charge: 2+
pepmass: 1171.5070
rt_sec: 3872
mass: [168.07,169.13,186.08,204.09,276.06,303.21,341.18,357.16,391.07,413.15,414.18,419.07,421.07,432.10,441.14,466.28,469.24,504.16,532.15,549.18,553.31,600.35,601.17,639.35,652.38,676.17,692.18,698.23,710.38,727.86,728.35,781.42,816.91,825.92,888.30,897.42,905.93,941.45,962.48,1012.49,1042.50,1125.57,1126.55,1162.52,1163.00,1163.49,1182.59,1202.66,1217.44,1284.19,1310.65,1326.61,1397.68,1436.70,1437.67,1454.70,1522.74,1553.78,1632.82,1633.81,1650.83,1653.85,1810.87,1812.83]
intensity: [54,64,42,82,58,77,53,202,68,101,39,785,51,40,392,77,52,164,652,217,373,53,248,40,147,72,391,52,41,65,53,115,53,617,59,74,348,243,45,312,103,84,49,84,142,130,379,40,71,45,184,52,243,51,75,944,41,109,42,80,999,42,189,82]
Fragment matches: none
Top candidate: unassigned

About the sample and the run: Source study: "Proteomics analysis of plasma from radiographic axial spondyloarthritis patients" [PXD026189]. Biological source: Homo sapiens. Conditions of this sample: material: depleted plasma; treatment: adalimumab; clinical group: axial spondyloarthritis, responder. The digest was prepared with trypsin. Instrument used: Q Exactive HF.